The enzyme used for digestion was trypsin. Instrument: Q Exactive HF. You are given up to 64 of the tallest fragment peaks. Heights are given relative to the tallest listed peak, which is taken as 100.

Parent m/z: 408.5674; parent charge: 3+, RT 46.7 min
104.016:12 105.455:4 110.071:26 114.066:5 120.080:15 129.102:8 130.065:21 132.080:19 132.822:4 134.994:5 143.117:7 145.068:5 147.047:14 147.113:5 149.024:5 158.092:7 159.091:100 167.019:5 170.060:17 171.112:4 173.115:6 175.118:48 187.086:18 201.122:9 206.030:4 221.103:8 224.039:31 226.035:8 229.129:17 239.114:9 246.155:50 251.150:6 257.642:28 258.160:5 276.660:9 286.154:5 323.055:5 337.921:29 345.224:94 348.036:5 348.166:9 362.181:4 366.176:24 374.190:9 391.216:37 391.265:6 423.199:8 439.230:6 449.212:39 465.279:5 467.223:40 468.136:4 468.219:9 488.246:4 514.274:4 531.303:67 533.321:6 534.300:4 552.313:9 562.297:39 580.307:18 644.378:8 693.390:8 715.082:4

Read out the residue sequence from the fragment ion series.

In neutral form, the 3+ precursor at m/z 408.5674 has a mass of 1222.680 Da.

y ions read from the C-terminal end; the starting point is water plus a proton (19.018):
y1 175.118: +156.100 = R
y2 246.155: +71.037 = A
y3 345.224: +99.069 = V
y4 531.303: +186.079 = W
The last y ion falls 692.38 short of MH+, which corresponds to a gap, left open

For the b series, read from the N-terminus and start from a proton (1.007):
b? 366.176: +365.169 = a gap, left open
b? 467.223: +101.047 = T
b? 580.307: +113.084 = L/I
b? 693.390: +113.083 = L/I

Combined: (365.169 Da)TLLWVAR. These steps give only the mass of each gap. Each L may be isoleucine.

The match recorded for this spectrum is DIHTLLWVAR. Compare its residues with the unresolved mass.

365.169: DIH, 365.170 by calculation
Total: 1222.682 Da calculated, 1222.680 Da from the precursor.

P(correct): 0.99
Peak identities:
mz,ion
159.091,immonium W
345.224,y3
531.303,y4
246.155,y2
175.118,y1
467.223,b4
449.212,b4-18
562.297,b5-18
257.642,y4-17^2
110.071,immonium H
366.176,b3
580.307,b5
229.129,y2-17
201.122,a2
552.313,a5
348.166,b3-18
239.114,int HT
693.390,b6
221.103,int HT-18
143.117,int VA-28
158.092,y1-17
173.115,y3^2
251.150,int IH
439.230,a4
286.154,int WV
465.279,int IHTL
258.160,int WV-28
514.274,y4-17
171.112,int VA